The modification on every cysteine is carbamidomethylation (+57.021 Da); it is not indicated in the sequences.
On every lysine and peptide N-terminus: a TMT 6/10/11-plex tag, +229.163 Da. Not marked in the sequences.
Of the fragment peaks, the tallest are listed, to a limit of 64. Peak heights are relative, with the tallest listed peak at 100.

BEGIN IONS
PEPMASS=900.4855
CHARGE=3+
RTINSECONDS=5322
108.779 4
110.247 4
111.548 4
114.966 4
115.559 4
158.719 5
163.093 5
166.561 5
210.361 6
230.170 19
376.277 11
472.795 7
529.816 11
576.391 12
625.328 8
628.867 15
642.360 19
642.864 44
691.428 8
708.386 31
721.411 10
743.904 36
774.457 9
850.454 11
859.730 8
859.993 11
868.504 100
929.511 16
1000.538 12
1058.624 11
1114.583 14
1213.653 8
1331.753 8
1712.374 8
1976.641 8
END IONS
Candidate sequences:
* VKEENPEMAVNASSIPEQIR, 0.90
Molecular formula: C110[13C]8H197N29[15N]2O38S | Calculated mass: 2698.4366 Da | Precursor error: -0.7 ppm | Matched intensity: 50% | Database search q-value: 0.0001 | Protein match: non-specific serine/threonine protein kinase (STK39, A0ABI7Z1A7) | Location: 407-426 | Protein's organism: Felis catus | Residues the ladder does not order: V1-E4, P6-E7, S13-I15, P16-R20
Fragment annotation: 642.864 -> b7++, 743.904 -> b9++, 708.386 -> b8++, 642.360 -> y5, 230.170 -> tag ion, 929.511 -> y8, 1114.583 -> y10, 1000.538 -> y9, 529.816 -> b5++, 1058.624 -> b5, 850.454 -> b11++, 625.328 -> y5-NH3, 1213.653 -> y11, 472.795 -> b4++

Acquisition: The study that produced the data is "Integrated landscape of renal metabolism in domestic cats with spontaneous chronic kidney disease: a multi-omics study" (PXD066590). Species sampled: Felis catus. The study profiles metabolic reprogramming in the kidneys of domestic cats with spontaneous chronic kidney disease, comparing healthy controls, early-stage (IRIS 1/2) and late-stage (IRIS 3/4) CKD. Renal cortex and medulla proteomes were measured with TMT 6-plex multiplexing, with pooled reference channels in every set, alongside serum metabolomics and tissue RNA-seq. Peptides were generated by digestion with trypsin. The instrument used was Orbitrap Fusion Lumos.